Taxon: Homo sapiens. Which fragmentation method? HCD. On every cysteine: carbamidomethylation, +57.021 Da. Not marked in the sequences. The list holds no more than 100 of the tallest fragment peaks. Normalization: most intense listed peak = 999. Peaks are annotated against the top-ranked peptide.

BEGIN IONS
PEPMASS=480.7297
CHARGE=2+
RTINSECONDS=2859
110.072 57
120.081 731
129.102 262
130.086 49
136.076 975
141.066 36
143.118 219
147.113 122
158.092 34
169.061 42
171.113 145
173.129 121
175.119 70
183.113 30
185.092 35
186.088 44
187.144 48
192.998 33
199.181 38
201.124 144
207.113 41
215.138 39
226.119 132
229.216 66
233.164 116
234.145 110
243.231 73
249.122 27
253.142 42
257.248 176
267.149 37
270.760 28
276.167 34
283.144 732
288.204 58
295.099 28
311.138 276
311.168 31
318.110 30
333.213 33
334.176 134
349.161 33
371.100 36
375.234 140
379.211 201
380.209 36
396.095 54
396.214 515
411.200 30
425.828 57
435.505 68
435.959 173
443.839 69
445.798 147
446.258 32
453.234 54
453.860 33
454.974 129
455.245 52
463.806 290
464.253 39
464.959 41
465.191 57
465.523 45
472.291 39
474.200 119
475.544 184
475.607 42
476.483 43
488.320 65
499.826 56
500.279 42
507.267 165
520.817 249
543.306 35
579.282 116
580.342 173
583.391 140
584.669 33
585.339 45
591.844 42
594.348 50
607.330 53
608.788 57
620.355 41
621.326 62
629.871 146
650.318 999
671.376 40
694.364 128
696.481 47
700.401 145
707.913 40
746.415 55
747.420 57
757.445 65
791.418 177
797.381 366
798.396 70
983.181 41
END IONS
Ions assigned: 147.11 y(1) +K; 234.15 y(2) +S; 333.21 y(3) +V; 464.25 y(4) +M; 579.28 y(5) +D; 650.32 y(6) +A; 797.38 y(7) +F; 311.14 b(2) +YF; 129.10 y(1)-18; 130.09 y(1)-17; 283.14 a(2); 318.11 int ADM; 120.08 Imm-F; 136.08 Imm-Y
Best candidate: YFADMVSK, probability 99%
Monoisotopic mass: 959.4423 Da; Mass error: +2.7 ppm; Intensity explained: 40%; Source protein: Poly [ADP-ribose] polymerase 1 (PARP1, P09874); Position in protein: 896-903; Organism: Homo sapiens; Measured neutral mass: 959.445 Da